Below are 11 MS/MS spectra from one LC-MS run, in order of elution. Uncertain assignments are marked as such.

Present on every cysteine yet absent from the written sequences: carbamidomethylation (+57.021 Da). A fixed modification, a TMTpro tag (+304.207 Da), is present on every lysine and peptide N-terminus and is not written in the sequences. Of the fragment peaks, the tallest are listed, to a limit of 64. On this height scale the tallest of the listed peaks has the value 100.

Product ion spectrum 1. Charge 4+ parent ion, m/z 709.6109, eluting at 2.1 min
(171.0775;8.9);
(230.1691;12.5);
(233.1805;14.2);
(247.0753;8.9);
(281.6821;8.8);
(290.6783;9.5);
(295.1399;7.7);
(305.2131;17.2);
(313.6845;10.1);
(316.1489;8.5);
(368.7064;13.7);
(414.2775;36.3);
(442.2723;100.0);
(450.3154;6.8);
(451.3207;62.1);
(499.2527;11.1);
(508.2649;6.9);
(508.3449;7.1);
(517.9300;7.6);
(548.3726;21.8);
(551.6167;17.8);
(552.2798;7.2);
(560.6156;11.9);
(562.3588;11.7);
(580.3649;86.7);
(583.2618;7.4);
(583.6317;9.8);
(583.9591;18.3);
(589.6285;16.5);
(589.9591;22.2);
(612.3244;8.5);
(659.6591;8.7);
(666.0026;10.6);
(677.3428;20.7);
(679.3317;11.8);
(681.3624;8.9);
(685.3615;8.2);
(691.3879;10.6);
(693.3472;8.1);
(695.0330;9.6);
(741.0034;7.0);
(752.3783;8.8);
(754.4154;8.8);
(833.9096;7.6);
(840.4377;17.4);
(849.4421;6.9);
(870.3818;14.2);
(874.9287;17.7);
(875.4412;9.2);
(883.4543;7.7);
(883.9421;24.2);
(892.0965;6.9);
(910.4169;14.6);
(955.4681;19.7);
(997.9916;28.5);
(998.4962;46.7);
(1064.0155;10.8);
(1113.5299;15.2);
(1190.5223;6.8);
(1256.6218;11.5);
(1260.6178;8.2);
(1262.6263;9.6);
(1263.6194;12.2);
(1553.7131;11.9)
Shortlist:
1. HPSQQDTRPAEQSLDMEEK with an M+1 precursor - high
Molecular formula: C106[13C]14H194N30[15N]4O42S | Protein: Band 4.1-like protein 1 (EPB41L1, Q9H4G0) | Protein positions: 48-66 | Neutral mass: 2834.414 Da (M+1 peak)
Peak identities:
247.08  DM internal
281.68  y2-H2O^2
305.21  whole tag
313.68  b3^2
316.15  SLD internal
368.71  b4-H2O^2
414.28  a1
442.27  b1
451.32  y1
499.25  b6^2
517.93  b11^3
560.62  b12^3
562.36  y2-H2O
580.36  y2
589.63  b13^3
589.96  b13^3 iso1
691.39  y3-H2O
754.42  b4
840.44  y4
874.93  b13-H2O^2
875.44  b13-NH3^2
883.94  b13^2
955.47  y5
997.99  b15^2
998.50  b15^2 iso1

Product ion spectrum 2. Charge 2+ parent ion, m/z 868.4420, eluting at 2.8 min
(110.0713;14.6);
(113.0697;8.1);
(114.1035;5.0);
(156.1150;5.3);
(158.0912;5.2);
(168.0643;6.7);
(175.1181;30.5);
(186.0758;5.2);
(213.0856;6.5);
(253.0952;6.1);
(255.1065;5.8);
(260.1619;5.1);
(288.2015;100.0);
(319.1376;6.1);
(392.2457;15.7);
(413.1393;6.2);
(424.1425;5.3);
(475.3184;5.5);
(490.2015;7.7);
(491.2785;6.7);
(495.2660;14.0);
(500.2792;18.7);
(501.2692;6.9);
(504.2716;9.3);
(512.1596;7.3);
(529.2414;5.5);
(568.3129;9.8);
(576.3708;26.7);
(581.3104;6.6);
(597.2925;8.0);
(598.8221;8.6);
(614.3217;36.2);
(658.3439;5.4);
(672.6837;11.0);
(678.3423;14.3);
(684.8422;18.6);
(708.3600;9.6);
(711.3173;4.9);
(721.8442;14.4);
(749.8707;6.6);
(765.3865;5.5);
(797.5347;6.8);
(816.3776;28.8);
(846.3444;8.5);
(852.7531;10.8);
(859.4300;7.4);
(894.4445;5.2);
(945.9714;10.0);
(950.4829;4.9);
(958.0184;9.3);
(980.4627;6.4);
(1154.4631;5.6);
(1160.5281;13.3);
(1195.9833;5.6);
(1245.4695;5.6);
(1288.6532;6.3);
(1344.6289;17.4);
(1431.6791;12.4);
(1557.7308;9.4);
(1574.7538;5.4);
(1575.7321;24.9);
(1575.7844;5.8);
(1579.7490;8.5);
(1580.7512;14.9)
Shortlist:
1. SLATQDSDNPDLR - high
Molecular formula: C65[13C]7H119N19[15N]2O28 | Neutral mass: 1734.869 Da
Peak identities:
158.09  y1-NH3
175.12  y1
213.09  PD internal
288.20  y2
392.25  b1
500.28  y4
576.37  b3
597.29  y5-NH3
614.32  y5
816.38  y7
859.43  precursor-H2O^2
1160.53  y10
1344.63  y12

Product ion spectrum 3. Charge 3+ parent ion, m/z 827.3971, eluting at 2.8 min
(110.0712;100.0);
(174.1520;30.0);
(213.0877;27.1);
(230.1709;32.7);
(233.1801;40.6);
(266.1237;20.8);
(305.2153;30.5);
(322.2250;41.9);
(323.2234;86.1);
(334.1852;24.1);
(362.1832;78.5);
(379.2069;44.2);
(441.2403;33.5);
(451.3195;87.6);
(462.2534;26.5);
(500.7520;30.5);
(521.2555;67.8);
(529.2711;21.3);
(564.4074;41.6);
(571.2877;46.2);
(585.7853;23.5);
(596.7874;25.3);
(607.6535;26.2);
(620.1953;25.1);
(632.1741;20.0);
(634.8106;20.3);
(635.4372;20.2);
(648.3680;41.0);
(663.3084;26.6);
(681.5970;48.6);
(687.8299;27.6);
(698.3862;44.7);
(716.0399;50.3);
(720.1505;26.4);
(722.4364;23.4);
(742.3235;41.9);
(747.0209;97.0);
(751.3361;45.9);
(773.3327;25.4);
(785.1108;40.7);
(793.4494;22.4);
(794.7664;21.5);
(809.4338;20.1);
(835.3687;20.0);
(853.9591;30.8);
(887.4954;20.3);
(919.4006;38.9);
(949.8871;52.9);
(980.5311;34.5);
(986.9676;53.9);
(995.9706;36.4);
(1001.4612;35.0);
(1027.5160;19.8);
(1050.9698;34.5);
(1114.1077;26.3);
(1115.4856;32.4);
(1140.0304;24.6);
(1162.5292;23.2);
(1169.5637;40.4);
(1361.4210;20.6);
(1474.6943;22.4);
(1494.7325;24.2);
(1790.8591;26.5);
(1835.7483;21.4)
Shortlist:
1. Q[Ammonia-loss]LHQSCQTDDGEDDLK - very low
2. QLHQ[Ammonia-loss]SCQTDDGEDDLK - very low
Neutral mass: 2479.169 Da
Peak identities, assuming the first:
110.07  imm. H
305.22  whole tag
379.21  LHQ internal
441.24  b5^2
451.32  y1
462.25  y5^2
521.26  b6^2
564.41  y2
596.79  y8-H2O^2
648.37  b3-H2O
742.32  b10-NH3^2
835.37  b12-NH3^2
949.89  b14-H2O^2
980.53  y6
1169.56  b7

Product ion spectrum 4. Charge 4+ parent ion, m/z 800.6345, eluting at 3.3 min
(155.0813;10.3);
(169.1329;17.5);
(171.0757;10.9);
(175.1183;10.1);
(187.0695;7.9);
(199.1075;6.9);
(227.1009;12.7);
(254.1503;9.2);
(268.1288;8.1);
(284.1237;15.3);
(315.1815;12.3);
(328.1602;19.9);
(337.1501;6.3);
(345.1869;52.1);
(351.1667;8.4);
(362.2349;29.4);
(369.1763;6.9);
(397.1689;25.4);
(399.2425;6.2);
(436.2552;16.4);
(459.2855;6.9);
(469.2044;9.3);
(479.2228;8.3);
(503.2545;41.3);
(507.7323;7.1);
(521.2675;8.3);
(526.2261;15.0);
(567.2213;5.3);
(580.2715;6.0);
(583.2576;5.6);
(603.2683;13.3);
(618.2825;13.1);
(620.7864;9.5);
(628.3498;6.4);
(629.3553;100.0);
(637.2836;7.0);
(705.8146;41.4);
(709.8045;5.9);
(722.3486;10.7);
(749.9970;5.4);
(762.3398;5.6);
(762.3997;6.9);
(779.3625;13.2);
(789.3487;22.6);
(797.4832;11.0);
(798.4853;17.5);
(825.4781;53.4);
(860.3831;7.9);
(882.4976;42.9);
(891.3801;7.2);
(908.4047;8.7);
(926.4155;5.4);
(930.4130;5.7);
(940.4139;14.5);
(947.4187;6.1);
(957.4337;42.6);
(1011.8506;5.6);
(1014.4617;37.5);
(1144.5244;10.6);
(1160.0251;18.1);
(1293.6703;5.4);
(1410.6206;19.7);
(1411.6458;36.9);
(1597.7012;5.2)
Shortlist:
1. GPP[Oxidation]GPVGPP[Oxidation]GSNGPVGEP[Oxidation]GPEGPAGNDGTP[Oxidation]GR - very low
Neutral mass: 3198.509 Da
Peak identities:
155.08  GP internal
171.08  P[Oxidation]G internal
175.12  y1
187.07  GE internal
199.11  PE-CO internal
227.10  PE internal
254.15  GPV internal
268.13  PP[Oxidation]G internal
284.12  GPE internal
328.16  y3-NH3
345.19  y3
362.23  b1
397.17  EP[Oxidation]GP internal
459.29  b2
469.20  PP[Oxidation]GSN internal
479.22  y10^2
503.25  y5
507.73  y11^2
521.27  PP[Oxidation]GPVG internal
526.23  PP[Oxidation]GSNG internal
618.28  y6
629.36  b4
705.81  y15^2
789.35  y8
797.48  a6
825.48  b6
860.38  y9
882.50  b7
940.41  y10-NH3
957.43  y10
1014.46  y11
1410.62  y15

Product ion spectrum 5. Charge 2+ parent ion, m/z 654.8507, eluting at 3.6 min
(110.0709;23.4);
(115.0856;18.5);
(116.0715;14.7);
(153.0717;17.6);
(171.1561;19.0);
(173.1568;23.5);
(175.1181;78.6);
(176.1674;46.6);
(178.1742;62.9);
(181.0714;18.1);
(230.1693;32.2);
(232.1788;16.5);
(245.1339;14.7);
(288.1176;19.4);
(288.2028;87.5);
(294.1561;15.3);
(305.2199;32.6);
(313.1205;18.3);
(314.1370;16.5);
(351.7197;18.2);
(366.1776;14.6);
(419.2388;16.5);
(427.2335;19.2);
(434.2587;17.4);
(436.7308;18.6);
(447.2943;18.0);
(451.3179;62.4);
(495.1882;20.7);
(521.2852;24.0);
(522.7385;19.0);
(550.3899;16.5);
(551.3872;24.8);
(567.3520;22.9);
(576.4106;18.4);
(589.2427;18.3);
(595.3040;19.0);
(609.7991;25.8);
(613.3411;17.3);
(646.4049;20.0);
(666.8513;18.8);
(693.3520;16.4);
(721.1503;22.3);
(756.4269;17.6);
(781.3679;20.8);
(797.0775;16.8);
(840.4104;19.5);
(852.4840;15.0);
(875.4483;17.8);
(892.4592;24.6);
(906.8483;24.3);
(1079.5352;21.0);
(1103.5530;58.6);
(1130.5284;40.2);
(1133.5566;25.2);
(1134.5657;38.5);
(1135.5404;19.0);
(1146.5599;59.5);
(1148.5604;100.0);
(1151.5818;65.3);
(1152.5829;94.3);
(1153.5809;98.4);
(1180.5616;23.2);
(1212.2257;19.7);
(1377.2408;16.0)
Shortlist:
1. ESLEEEIR - fairly high
Molecular formula: C49[13C]7H94N12[15N]2O21 | Neutral mass: 1307.687 Da
Peak identities:
175.12  y1
288.20  y2
434.26  b1
521.29  b2
875.45  y7
892.46  b5
1134.57  b7

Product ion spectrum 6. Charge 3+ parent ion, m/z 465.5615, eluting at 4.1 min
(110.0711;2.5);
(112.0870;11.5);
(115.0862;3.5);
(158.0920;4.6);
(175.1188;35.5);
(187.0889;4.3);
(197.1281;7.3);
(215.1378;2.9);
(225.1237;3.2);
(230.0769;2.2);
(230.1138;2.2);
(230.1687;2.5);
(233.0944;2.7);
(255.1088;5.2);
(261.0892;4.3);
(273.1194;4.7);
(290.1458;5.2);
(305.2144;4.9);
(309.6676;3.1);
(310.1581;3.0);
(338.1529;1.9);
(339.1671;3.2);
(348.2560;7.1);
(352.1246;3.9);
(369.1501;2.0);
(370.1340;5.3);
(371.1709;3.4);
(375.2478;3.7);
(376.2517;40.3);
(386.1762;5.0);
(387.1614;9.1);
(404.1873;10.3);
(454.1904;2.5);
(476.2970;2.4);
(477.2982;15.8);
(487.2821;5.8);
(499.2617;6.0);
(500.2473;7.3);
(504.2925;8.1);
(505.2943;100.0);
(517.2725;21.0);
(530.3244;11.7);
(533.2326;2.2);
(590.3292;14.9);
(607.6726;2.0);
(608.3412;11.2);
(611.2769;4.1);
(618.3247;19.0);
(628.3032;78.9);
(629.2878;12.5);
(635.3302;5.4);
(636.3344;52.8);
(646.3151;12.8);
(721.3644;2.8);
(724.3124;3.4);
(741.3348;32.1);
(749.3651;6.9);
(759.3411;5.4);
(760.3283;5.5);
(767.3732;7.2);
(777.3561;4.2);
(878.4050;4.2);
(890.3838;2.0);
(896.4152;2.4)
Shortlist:
1. AE[Dehydrated]MMELNDR - very low
2. AEMME[Dehydrated]LNDR - very low
Neutral mass: 1393.663 Da
Peak identities, assuming the first:
112.09  imm. R-NH3
158.09  y1-NH3
175.12  y1
230.08  ND internal
233.09  ME-CO internal
261.09  ME internal
273.12  y2-NH3
290.15  y2
305.21  whole tag
348.26  a1
376.25  b1
386.18  y3-H2O
387.16  y3-NH3
404.19  y3
487.28  b2
499.26  y4-H2O
500.25  y4-NH3
517.27  y4
590.33  a3
618.32  b3
628.30  y5-H2O
629.29  y5-NH3
646.32  y5
721.36  a4
749.37  b4
759.34  y6-H2O
760.33  y6-NH3
777.36  y6
878.41  b5
890.38  y7-H2O

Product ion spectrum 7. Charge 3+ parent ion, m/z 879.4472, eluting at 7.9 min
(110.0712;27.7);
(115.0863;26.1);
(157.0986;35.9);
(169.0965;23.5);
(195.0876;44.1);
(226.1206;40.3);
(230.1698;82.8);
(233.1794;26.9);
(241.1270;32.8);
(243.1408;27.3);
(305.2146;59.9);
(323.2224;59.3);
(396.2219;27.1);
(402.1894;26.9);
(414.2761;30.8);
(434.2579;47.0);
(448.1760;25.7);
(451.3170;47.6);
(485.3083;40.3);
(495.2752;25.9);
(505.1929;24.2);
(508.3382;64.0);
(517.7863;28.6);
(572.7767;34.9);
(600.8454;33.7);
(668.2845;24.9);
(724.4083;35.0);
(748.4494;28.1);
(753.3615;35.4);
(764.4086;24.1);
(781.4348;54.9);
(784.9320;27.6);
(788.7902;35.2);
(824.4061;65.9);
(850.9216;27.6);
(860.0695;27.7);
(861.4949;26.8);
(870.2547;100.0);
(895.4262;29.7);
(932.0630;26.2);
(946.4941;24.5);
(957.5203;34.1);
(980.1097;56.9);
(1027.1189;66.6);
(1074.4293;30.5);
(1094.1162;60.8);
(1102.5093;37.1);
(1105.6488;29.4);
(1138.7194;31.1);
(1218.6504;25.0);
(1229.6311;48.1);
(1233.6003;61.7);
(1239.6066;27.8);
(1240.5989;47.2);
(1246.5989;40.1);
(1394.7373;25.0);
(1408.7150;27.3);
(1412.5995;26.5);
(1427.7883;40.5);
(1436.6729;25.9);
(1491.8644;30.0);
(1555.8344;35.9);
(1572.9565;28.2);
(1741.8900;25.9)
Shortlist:
1. EFQDAGEQVVSSPADVAEK, carrying a sodium ion in place of a proton (+21.982 Da) at an undetermined site - low
Neutral mass: 2635.320 Da
Peak identities:
305.21  whole tag
434.26  b1
451.32  y1
824.41  b4
1229.63  y9
1427.79  y11
1555.83  y12
1741.89  y14

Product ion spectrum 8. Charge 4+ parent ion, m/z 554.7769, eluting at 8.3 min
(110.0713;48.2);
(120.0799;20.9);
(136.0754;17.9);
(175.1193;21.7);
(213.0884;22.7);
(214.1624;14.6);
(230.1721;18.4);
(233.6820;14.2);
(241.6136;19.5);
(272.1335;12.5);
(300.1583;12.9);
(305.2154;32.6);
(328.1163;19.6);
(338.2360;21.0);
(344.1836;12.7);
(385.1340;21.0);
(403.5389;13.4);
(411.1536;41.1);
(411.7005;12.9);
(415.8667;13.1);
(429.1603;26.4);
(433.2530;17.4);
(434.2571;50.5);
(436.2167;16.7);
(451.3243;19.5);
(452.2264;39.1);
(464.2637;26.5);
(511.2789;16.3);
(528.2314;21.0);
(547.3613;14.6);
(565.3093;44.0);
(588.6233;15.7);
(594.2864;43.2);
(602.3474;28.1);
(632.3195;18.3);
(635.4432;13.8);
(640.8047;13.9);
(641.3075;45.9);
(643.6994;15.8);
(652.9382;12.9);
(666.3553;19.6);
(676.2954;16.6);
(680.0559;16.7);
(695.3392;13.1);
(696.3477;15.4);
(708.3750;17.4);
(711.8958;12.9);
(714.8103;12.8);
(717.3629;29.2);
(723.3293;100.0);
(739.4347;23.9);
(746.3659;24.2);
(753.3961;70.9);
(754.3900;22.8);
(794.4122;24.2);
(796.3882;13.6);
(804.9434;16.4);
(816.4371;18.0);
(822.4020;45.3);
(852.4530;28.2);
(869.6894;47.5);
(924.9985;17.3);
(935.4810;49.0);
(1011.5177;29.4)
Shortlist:
1. ECEVLPDDTVSTLYNR with an M+1 precursor - high
Molecular formula: C88[13C]7H152N22[15N]2O34S | Protein: Cytosolic 10-formyltetrahydrofolate dehydrogenase (ALDH1L1, O75891) | Protein positions: 151-166 | Neutral mass: 2215.078 Da (M+1 peak)
Peak identities:
136.08  imm. Y
175.12  y1
272.13  y2-NH3
305.22  whole tag
328.12  PDD internal
429.16  PDDT internal
434.26  b1
452.23  y3
528.23  PDDTV internal
565.31  y4
594.29  b2
640.80  y11^2
641.31  y11^2 iso1
666.36  y5
695.34  a3
696.35  a3 iso1
723.33  b3
753.40  y6
822.40  b4
852.45  y7
935.48  b5

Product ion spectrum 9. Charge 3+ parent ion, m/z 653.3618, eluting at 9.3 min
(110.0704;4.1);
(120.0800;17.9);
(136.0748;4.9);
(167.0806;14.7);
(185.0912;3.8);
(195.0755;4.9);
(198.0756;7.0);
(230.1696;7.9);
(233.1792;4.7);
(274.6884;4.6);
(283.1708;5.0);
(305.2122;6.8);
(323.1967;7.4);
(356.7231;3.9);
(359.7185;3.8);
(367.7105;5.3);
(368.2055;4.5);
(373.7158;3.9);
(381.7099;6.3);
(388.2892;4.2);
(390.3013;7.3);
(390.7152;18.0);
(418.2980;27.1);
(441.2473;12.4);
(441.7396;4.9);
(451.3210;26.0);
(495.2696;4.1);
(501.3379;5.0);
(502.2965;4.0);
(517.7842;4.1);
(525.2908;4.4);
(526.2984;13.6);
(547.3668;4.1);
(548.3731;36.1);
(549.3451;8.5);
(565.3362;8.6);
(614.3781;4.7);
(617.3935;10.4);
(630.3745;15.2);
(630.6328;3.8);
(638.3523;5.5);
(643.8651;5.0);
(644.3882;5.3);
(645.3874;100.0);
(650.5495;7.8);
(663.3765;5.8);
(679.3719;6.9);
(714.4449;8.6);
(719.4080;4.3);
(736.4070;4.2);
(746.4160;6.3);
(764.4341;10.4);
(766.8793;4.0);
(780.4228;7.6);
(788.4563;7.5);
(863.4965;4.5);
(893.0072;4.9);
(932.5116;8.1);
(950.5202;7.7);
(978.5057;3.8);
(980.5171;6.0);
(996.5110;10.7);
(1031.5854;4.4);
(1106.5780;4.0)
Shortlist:
1. IM[Oxidation]NTFS[Dehydrated]VMPSPK - medium
2. IM[Oxidation]NTFSVMPS[Dehydrated]PK - very low
Neutral mass: 1957.064 Da
Peak identities, assuming the first:
120.08  imm. F
274.69  y2^2
305.21  whole tag
390.30  a1
418.30  b1
451.32  y1
501.34  b2-CH4SO
548.37  y2
565.34  b2
617.39  y3-H2O
679.37  b3
714.44  y4-H2O
780.42  b4
863.50  y5
932.51  b6-CH4SO
978.51  b6-H2O
996.51  b6
1031.59  y7

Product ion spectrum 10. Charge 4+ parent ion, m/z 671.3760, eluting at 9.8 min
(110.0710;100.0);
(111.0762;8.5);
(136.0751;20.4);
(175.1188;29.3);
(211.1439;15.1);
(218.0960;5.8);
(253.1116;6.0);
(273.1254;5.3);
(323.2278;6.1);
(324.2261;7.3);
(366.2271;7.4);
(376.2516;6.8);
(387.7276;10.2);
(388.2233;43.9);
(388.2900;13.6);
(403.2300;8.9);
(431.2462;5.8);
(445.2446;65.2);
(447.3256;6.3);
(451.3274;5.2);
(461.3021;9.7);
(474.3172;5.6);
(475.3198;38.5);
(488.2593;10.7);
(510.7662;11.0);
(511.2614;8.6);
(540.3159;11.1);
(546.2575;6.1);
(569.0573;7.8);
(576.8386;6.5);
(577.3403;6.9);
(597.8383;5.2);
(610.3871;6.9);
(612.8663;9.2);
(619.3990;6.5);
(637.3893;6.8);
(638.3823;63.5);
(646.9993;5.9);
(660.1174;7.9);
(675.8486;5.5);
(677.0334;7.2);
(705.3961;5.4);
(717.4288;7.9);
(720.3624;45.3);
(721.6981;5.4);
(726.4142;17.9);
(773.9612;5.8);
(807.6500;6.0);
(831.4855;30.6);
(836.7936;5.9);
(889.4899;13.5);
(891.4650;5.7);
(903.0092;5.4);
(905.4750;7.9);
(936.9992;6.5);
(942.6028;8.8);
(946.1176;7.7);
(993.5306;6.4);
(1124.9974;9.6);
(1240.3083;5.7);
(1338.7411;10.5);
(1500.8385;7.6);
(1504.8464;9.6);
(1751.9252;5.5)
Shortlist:
1. AVYHNMPLIWKPGYLDR with an M+1 precursor - high
Molecular formula: C114[13C]14H195N27[15N]4O29S | Protein: Small ribosomal subunit protein mS27 (MRPS27, Q92552) | Protein positions: 242-258 | Neutral mass: 2681.475 Da (M+1 peak)
Peak identities:
110.07  imm. H
136.08  imm. Y
175.12  y1
211.14  PL internal
324.23  PLI internal
376.25  b1
388.22  b4^2
403.23  y3
445.24  b5^2
447.33  a2
475.32  b2
510.77  b6^2
546.26  PGYLD internal
576.84  y7^2
577.34  y7^2 iso1
610.39  a3
638.38  b3
720.36  y6
726.41  y9^2
773.96  y10-H2O^2
831.49  y11^2
889.49  b5
942.60  PLIWK internal
1338.74  y8

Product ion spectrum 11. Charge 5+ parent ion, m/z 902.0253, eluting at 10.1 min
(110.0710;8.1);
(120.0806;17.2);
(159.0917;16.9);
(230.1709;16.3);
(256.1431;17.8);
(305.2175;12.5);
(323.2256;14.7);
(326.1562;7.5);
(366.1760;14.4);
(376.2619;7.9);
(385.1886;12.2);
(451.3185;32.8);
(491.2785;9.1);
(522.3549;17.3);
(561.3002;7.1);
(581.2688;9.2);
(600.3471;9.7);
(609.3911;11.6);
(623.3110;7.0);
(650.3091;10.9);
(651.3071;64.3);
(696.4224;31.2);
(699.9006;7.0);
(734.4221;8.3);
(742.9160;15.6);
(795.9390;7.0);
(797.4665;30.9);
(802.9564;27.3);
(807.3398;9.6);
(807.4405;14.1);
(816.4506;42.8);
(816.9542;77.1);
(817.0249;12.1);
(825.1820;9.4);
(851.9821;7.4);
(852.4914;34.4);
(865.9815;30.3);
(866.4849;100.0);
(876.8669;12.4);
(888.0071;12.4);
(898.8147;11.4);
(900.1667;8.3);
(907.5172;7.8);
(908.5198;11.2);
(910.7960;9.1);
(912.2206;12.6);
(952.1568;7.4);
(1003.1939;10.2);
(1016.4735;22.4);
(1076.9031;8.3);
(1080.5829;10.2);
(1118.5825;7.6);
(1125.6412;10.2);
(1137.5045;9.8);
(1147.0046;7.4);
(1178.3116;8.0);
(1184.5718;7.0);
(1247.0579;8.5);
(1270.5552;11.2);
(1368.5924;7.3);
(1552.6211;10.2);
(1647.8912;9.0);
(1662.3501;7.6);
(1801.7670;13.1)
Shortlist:
1. ADCPPGNPAPTSN[Deamidated]HGPDATEAEEDFVDPWTVQTSSAK with an M+1 precursor - medium
2. ADCPPGNPAPTSNHGPDATEAEEDFVDPWTVQTSSAK with an M+2 precursor - very low
Protein: Tryptophan--tRNA ligase, cytoplasmic (WARS1, P23381) | Protein positions: 60-96 | Neutral mass: 4505.090 Da (M+1 peak)
Peak identities, assuming the first:
110.07  imm. H
120.08  imm. F
159.09  imm. W
366.18  PPGN internal
385.19  PWT internal
451.32  y1
491.28  b2
522.35  y2
609.39  y3
623.31  a3
651.31  b3
696.42  y4
797.47  y5
907.52  y6-H2O
908.52  y6-H2O iso1
1016.47  b7
1125.64  y8
1137.50  b20-H2O^2
1184.57  b9
1368.59  b24^2

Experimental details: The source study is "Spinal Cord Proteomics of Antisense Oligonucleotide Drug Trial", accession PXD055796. Sample: Homo sapiens. Experimental condition: run type: fraction series; material: spinal cord tissue; extract: high-pH reversed-phase peptide fraction; fraction: 43. Enzymatic digestion was performed using trypsin. Acquisition details: instrument Orbitrap Astral, fragmentation HCD.